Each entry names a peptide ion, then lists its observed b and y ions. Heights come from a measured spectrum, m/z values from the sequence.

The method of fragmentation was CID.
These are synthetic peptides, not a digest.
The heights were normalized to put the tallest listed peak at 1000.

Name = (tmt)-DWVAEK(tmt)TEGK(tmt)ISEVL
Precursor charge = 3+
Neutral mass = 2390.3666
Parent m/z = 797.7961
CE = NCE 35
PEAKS
[345.197,579] [b1], [531.276,316] [b2], [594.345,263] [b6^2+], [602.853,105] [y9^2+], [630.345,421] [b3], [644.869,263] [b7^2+], [701.382,369] [b4], [709.390,1000] [b8^2+]
[737.901,53] [b9^2+], [781.482,369] [y10^2+], [830.425,421] [b5], [846.003,158] [y11^2+], [881.522,684] [y12^2+], [916.530,158] [b10^2+], [917.587,105] [y6], [931.056,421] [y13^2+]
[973.072,53] [b11^2+], [974.608,579] [y7], [1016.588,158] [b12^2+], [1024.096,948] [y14^2+], [1081.109,369] [b13^2+], [1103.651,158] [y8], [1204.699,158] [y9]
//

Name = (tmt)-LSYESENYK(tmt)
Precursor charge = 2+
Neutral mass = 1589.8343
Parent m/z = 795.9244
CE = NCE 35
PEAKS
[343.254,450] [b1], [376.276,370] [y1], [430.286,350] [b2], [539.339,350] [y2], [593.350,270] [b3], [653.382,670] [y3], [722.392,930] [b4], [782.425,180] [y4]
[809.424,150] [b5], [869.457,930] [y5], [938.467,480] [b6], [998.499,450] [y6], [1052.510,340] [b7], [1161.562,390] [y7], [1215.573,250] [b8], [1248.595,1000] [y8]
//

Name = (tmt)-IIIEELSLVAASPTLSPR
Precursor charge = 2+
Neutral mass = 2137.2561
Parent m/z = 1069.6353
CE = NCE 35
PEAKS
[343.254,140] [b1], [359.204,40] [y3], [456.338,240] [b2], [472.288,20] [y4], [569.422,180] [b3], [670.388,510] [y6], [698.465,310] [b4], [757.420,680] [y7]
[827.508,470] [b5], [828.457,650] [y8], [899.495,1000] [y9], [940.592,580] [b6], [998.563,770] [y10], [1027.624,450] [b7], [1111.647,350] [y11], [1140.708,210] [b8]
[1198.679,690] [y12], [1239.776,960] [b9], [1310.813,500] [b10], [1311.763,470] [y13], [1381.850,360] [b11], [1440.806,370] [y14], [1468.882,200] [b12], [1569.848,370] [y15]
[1682.932,310] [y16], [1780.067,20] [b15], [1796.016,340] [y17], [1867.099,20] [b16], [1964.152,10] [b17]
//

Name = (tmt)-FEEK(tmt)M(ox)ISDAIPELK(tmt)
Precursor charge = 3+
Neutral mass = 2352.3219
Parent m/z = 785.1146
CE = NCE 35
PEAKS
[358.231,40] [y4^2+], [376.276,120] [y1], [377.239,30] [b1], [489.360,130] [y2], [496.794,20] [b4^2+], [506.281,30] [b2], [570.312,40] [b5^2+], [607.863,20] [y9^2+]
[618.402,50] [y3], [626.854,60] [b6^2+], [635.324,40] [b3], [670.370,50] [b7^2+], [681.381,20] [y10^2+], [715.455,1000] [y4], [727.884,330] [b8^2+], [819.944,860] [b10^2+]
[828.539,100] [y5], [860.010,40] [y11^2+], [868.471,40] [b11^2+], [899.576,190] [y6], [924.531,60] [y12^2+], [932.992,30] [b12^2+], [989.053,30] [y13^2+], [989.534,40] [b13^2+]
[992.582,20] [b4], [1014.603,20] [y7], [1101.635,40] [y8], [1638.881,10] [b10]
//

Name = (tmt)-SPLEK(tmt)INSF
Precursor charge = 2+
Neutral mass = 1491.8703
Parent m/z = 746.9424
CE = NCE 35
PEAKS
[317.202,340] [b1], [507.323,380] [b5^2+], [527.339,70] [b3], [563.865,380] [b6^2+], [588.845,70] [y8^2+], [620.887,740] [b7^2+], [656.382,240] [b4], [664.403,550] [b8^2+]
[837.503,320] [y5], [966.546,140] [y6], [1013.640,40] [b5], [1079.630,40] [y7], [1126.724,20] [b6], [1176.683,1000] [y8]
//

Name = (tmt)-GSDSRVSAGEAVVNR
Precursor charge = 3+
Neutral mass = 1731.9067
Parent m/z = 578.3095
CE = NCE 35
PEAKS
[366.696,30] [b5^2+], [374.224,10] [b2], [487.299,10] [y4], [489.251,640] [b3], [558.336,50] [y5], [588.296,30] [b10^2+], [622.839,760] [y12^2+], [623.815,1000] [b11^2+]
[673.349,80] [b12^2+], [687.378,20] [y6], [722.883,50] [b13^2+], [744.400,40] [y7], [779.905,90] [b14^2+], [815.437,20] [y8], [902.469,30] [y9], [1001.537,30] [y10]
//

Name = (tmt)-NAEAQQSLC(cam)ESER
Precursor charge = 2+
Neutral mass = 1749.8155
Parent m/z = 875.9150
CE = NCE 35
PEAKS
[304.162,20] [y2], [344.213,400] [b1], [391.194,270] [y3], [397.179,10] [y6^2+], [415.250,360] [b2], [504.724,20] [y8^2+], [520.236,110] [y4], [544.293,1000] [b3]
[615.330,450] [b4], [680.267,270] [y5], [743.389,690] [b5], [793.351,170] [y6], [880.383,60] [y7], [958.479,260] [b7], [1008.441,320] [y8], [1071.563,280] [b8]
[1136.500,250] [y9], [1207.537,810] [y10], [1231.594,140] [b9], [1336.580,290] [y11], [1360.636,290] [b10], [1407.617,260] [y12], [1447.668,50] [b11], [1576.711,250] [b12]
//

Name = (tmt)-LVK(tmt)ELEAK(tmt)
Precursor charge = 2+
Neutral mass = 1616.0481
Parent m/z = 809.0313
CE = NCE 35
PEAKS
[343.254,67] [b1], [376.276,355] [y1], [409.745,22] [y5^2+], [442.323,44] [b2], [447.313,133] [y2], [464.815,44] [b4^2+], [521.357,22] [b5^2+], [576.355,67] [y3]
[585.879,67] [b6^2+], [588.374,89] [y6^2+], [621.397,111] [b7^2+], [637.908,156] [y7^2+], [689.440,133] [y4], [799.581,1000] [b3], [818.482,44] [y5], [928.623,89] [b4]
[1041.707,67] [b5], [1170.750,178] [b6], [1175.740,67] [y6], [1241.787,133] [b7], [1274.808,44] [y7]
//

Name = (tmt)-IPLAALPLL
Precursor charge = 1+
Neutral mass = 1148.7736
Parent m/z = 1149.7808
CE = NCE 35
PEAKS
[343.254,40] [b1], [440.307,50] [b2], [553.391,30] [b3], [624.428,80] [b4], [695.465,810] [b5], [807.534,190] [y8], [808.549,960] [b6], [905.602,350] [b7]
[1018.686,1000] [b8]
//

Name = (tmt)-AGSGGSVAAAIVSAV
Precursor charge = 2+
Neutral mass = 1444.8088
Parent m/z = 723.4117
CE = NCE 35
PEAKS
[630.382,1000] [y7], [701.419,250] [y8], [887.520,250] [y10], [958.516,750] [b10], [1071.600,750] [b11]
//

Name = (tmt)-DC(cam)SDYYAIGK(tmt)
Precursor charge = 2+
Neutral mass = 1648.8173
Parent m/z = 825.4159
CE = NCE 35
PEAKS
[345.197,150] [b1], [376.276,130] [y1], [433.297,470] [y2], [505.228,60] [b2], [546.381,270] [y3], [592.260,40] [b3], [617.418,250] [y4], [707.287,1000] [b4]
[780.482,250] [y5], [870.350,170] [b5], [943.545,820] [y6], [1033.413,240] [b6], [1058.572,40] [y7], [1104.451,360] [b7], [1145.604,80] [y8], [1217.535,330] [b8]
[1274.556,100] [b9], [1305.635,140] [y9]
//

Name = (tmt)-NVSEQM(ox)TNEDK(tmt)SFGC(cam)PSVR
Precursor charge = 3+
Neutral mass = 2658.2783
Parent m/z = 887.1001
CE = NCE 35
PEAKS
[633.845,1000] [y9^2+], [691.358,182] [y10^2+], [1000.972,91] [y15^2+], [1109.009,91] [y17^2+], [1243.091,91] [b18^2+], [1393.610,182] [b10]
//

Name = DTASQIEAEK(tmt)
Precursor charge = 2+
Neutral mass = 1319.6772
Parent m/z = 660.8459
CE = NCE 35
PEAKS
[217.082,10] [b2], [288.119,30] [b3], [375.151,80] [b4], [376.276,680] [y1], [473.774,40] [y6^2+], [503.210,150] [b5], [505.318,530] [y2], [517.290,140] [y7^2+]
[552.809,180] [y8^2+], [576.355,500] [y3], [603.332,30] [y9^2+], [616.294,540] [b6], [705.398,1000] [y4], [745.336,260] [b7], [816.373,250] [b8], [818.482,490] [y5]
[945.416,350] [b9], [946.541,310] [y6], [1033.573,60] [y7]
//

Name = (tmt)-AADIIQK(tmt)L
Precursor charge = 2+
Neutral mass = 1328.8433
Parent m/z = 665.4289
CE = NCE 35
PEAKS
[301.207,120] [b1], [372.244,90] [b2], [487.271,1000] [b3], [489.360,180] [y2], [515.329,20] [y7^2+], [599.882,620] [b7^2+], [600.355,660] [b4], [617.418,210] [y3]
[713.440,220] [b5], [730.502,280] [y4], [841.498,140] [b6], [843.586,750] [y5], [958.613,140] [y6], [1029.651,170] [y7]
//